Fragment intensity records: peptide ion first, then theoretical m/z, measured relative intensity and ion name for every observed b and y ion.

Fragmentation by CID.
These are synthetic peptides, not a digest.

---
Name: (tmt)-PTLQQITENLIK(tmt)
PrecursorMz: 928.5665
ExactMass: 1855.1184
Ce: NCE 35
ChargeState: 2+
peakList:
- [327.223, 1, "b1"]
- [376.276, 90, "y1"]
- [428.271, 34, "b2"]
- [473.792, 2, "y6++"]
- [489.360, 41, "y2"]
- [541.355, 42, "b3"]
- [602.444, 24, "y3"]
- [669.413, 70, "b4"]
- [716.487, 64, "y4"]
- [765.459, 1, "y11++"]
- [797.472, 100, "b5"]
- [845.529, 29, "y5"]
- [910.556, 70, "b6"]
- [946.577, 84, "y6"]
- [1011.604, 29, "b7"]
- [1059.661, 56, "y7"]
- [1140.646, 48, "b8"]
- [1187.720, 46, "y8"]
- [1254.689, 41, "b9"]
- [1315.778, 46, "y9"]
- [1367.773, 57, "b10"]
- [1428.862, 19, "y10"]
- [1480.857, 68, "b11"]
- [1529.910, 8, "y11"]

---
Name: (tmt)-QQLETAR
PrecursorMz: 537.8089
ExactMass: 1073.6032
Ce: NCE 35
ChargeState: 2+
peakList:
- [175.119, 25, "y1"]
- [246.156, 3, "y2"]
- [347.204, 51, "y3"]
- [358.229, 24, "b1"]
- [359.198, 5, "y6++"]
- [476.246, 12, "y4"]
- [486.287, 25, "b2"]
- [589.330, 11, "y5"]
- [599.371, 32, "b3"]
- [717.389, 26, "y6"]
- [728.414, 100, "b4"]
- [829.462, 32, "b5"]
- [900.499, 38, "b6"]

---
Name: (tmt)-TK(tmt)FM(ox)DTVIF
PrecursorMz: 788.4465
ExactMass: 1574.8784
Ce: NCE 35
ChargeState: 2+
peakList:
- [549.307, 38, "b5++"]
- [599.831, 23, "b6++"]
- [623.341, 2, "y8++"]
- [649.365, 100, "b7++"]
- [705.907, 81, "b8++"]
- [1297.723, 2, "b7"]

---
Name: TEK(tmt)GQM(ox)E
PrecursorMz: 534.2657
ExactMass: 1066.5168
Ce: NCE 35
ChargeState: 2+
peakList:
- [231.098, 25, "b2"]
- [295.096, 58, "y2"]
- [387.221, 14, "b5++"]
- [419.221, 51, "y5++"]
- [423.154, 5, "y3"]
- [460.739, 57, "b6++"]
- [480.176, 19, "y4"]
- [483.742, 6, "y6++"]
- [588.355, 38, "b3"]
- [645.377, 12, "b4"]
- [773.435, 100, "b5"]
- [837.434, 36, "y5"]

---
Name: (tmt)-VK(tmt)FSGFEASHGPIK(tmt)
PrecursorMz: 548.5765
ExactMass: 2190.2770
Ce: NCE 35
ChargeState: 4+
peakList:
- [293.710, 8, "y3++"]
- [313.526, 1, "y7+++"]
- [322.221, 4, "y4++"]
- [329.239, 1, "b1"]
- [343.752, 3, "b2++"]
- [376.276, 33, "y1"]
- [390.750, 17, "y5++"]
- [417.286, 3, "b3++"]
- [434.266, 2, "y6++"]
- [460.802, 3, "b4++"]
- [469.785, 9, "y7++"]
- [489.360, 15, "y2"]
- [502.603, 4, "y12+++"]
- [516.957, 20, "b10+++"]
- [534.306, 6, "y8++"]
- [535.964, 77, "b11+++"]
- [562.847, 7, "b6++"]
- [568.315, 4, "b12+++"]
- [586.413, 52, "y3"]
- [606.010, 9, "b13+++"]
- [607.840, 1, "y9++"]
- [621.689, 4, "y13+++"]
- [627.368, 41, "b7++"]
- [636.351, 3, "y10++"]
- [643.434, 63, "y4"]
- [662.887, 27, "b8++"]
- [679.867, 23, "y11++"]
- [686.497, 2, "b2"]
- [706.403, 100, "b9++"]
- [753.401, 3, "y12++"]
- [774.932, 17, "b10++"]
- [780.493, 2, "y5"]
- [803.443, 10, "b11++"]
- [938.562, 1, "y7"]

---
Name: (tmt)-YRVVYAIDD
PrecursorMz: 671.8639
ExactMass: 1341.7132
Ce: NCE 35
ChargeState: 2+
peakList:
- [249.072, 2, "y2"]
- [374.239, 1, "b4++"]
- [455.771, 5, "b5++"]
- [491.290, 15, "b6++"]
- [547.832, 21, "b7++"]
- [549.335, 4, "b2"]
- [605.345, 100, "b8++"]
- [648.403, 2, "b3"]
- [747.471, 3, "b4"]
- [910.535, 2, "b5"]
- [981.572, 7, "b6"]
- [1094.656, 3, "b7"]

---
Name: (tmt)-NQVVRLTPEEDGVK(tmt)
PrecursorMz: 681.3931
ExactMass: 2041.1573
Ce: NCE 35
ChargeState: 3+
peakList:
- [344.213, 3, "b1"]
- [376.276, 14, "y1"]
- [413.758, 8, "b5++"]
- [470.301, 2, "b6++"]
- [472.272, 5, "b2"]
- [475.344, 2, "y2"]
- [501.769, 6, "y7++"]
- [520.824, 9, "b7++"]
- [532.366, 54, "y3"]
- [552.293, 2, "y8++"]
- [569.351, 1, "b8++"]
- [571.340, 9, "b3"]
- [633.872, 22, "b9++"]
- [647.393, 11, "y4"]
- [670.409, 4, "b4"]
- [698.393, 8, "b10++"]
- [736.420, 2, "y11++"]
- [755.907, 100, "b11++"]
- [776.435, 11, "y5"]
- [784.418, 8, "b12++"]
- [785.954, 4, "y12++"]
- [833.952, 5, "b13++"]
- [849.983, 7, "y13++"]
- [905.478, 2, "y6"]
- [1002.531, 14, "y7"]
- [1040.641, 4, "b7"]
- [1103.578, 2, "y8"]
- [1216.662, 1, "y9"]
- [1510.806, 2, "b11"]

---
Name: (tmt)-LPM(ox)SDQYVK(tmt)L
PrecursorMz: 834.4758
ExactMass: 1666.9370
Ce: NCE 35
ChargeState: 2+
peakList:
- [343.254, 83, "b1"]
- [489.360, 33, "y2"]
- [588.428, 17, "y3"]
- [663.352, 67, "y9++"]
- [768.928, 67, "b9++"]
- [789.401, 50, "b5"]
- [879.550, 67, "y5"]
- [1081.609, 17, "y7"]
- [1325.697, 100, "y9"]

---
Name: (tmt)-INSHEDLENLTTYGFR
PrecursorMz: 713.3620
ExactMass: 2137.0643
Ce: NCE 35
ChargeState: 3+
peakList:
- [341.198, 1, "b4++"]
- [544.329, 6, "b3"]
- [643.320, 40, "y5"]
- [664.828, 4, "y11++"]
- [681.388, 27, "b4"]
- [697.859, 46, "b10++"]
- [744.367, 100, "y6"]
- [748.383, 16, "b11++"]
- [797.878, 3, "y13++"]
- [798.907, 6, "b12++"]
- [810.431, 6, "b5"]
- [857.452, 30, "y7"]
- [880.439, 4, "b13++"]
- [898.416, 3, "y15++"]
- [908.949, 6, "b14++"]
- [925.458, 6, "b6"]
- [971.495, 51, "y8"]
- [982.484, 6, "b15++"]
- [1038.542, 3, "b7"]
- [1100.537, 27, "y9"]
- [1167.584, 3, "b8"]
- [1213.621, 9, "y10"]
- [1328.648, 10, "y11"]
- [1457.691, 3, "y12"]

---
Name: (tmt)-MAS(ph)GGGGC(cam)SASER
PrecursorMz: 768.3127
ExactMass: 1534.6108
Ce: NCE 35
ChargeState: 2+
peakList:
- [304.162, 5, "y2"]
- [355.150, 1, "y6++"]
- [361.211, 18, "b1"]
- [391.194, 5, "y3"]
- [412.172, 1, "y8++"]
- [432.248, 14, "b2"]
- [462.231, 6, "y4"]
- [549.263, 8, "y5"]
- [552.692, 1, "y11++"]
- [588.211, 4, "y12++"]
- [599.246, 5, "b3"]
- [656.268, 4, "b4"]
- [709.293, 8, "y6"]
- [713.289, 16, "b5"]
- [823.336, 9, "y8"]
- [827.332, 5, "b7"]
- [880.358, 6, "y9"]
- [937.379, 100, "y10"]
- [987.363, 6, "b8"]
- [1074.395, 2, "b9"]
- [1104.378, 5, "y11"]
- [1145.432, 1, "b10"]
- [1175.415, 4, "y12"]
- [1232.464, 1, "b11"]
- [1361.506, 6, "b12"]